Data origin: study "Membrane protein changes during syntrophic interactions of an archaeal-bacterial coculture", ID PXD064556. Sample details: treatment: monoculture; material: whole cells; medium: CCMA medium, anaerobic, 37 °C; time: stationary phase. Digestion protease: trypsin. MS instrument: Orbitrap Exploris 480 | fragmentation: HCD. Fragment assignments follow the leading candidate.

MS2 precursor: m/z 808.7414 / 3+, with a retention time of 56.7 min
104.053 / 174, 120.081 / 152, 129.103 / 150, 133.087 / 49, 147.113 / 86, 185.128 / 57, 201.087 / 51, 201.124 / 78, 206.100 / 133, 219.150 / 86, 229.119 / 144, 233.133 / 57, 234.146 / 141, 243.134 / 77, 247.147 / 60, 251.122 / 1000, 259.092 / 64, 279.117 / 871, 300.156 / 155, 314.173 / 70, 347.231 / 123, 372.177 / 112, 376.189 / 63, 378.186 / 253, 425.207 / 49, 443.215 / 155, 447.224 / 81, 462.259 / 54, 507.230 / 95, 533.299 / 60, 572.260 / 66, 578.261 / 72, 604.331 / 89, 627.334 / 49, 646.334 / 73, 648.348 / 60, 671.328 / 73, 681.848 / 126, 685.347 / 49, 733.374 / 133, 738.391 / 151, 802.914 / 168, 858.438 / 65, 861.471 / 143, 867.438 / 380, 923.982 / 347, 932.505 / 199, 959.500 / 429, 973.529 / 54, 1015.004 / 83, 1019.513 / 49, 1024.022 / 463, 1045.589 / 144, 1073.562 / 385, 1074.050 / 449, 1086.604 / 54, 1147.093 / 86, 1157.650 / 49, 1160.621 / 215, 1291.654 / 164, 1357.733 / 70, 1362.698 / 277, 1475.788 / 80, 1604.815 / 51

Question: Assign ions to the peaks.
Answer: [(147.113, "y1 +K"), (234.146, "y2 +S"), (347.231, "y3 +L"), (462.259, "y4 +D"), (533.299, "y5 +A"), (604.331, "y6 +A"), (733.374, "y7 +E"), (861.471, "y8 +K"), (932.505, "y9 +A"), (1045.589, "y10 +I"), (1160.621, "y11 +D"), (1291.654, "y12 +M"), (646.334, "y12++"), (1362.698, "y13 +A"), (681.848, "y13++"), (1475.788, "y14 +I"), (738.391, "y14++"), (1604.815, "y15 +E"), (802.914, "y15++"), (867.438, "y16++ +E"), (923.982, "y17++ +L"), (959.500, "y18++ +A"), (1024.022, "y19++ +E"), (1073.562, "y20++ +V"), (1147.093, "y21++ +F"), (279.117, "b2 +MF"), (378.186, "b3 +V"), (507.230, "b4 +E"), (578.261, "b5 +A"), (129.103, "y1-H2O"), (858.438, "y16-H2O++"), (1015.004, "y19-H2O++"), (251.122, "a2"), (185.128, "internal AL"), (201.087, "internal EA"), (201.124, "internal LS"), (219.150, "internal FV-CO"), (229.119, "internal VE"), (243.134, "internal LE"), (247.147, "internal FV"), (259.092, "internal EE"), (300.156, "internal VEA"), (314.173, "internal EAL"), (372.177, "internal LEE"), (376.189, "internal FVE"), (443.215, "internal EALE"), (447.224, "internal FVEA"), (104.053, "immonium M"), (120.081, "immonium F")]

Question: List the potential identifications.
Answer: MFVEALEEIAMDIAKEAADLSK
Assignment confidence: near certain, 99%

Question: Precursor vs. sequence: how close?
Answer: From the calculated m/z, 808.7394, an error of +2.5 ppm follows.

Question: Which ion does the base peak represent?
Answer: mz=251.122; ion=a2; description=the first 2 residues (MF), charge 1+, minus CO